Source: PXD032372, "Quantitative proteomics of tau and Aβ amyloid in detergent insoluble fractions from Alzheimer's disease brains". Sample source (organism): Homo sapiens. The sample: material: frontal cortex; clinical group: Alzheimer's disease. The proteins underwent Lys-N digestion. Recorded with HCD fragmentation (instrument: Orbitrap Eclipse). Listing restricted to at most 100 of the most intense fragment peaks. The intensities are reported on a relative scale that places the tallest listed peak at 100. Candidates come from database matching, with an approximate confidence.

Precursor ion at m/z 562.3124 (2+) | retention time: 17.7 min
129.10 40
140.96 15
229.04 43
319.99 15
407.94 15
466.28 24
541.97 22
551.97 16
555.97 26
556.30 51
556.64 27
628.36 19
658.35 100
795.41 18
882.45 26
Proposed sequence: KLSHPTTSRP 90%
Mods: none; Precursor mass error: -3.8 ppm; Intensity explained: 37%; Bond coverage: 3 of 9; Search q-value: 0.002; Protein's organism: Homo sapiens
Assignments: 658.35: y6, 795.41: y7, 882.45: y8, 466.28: b4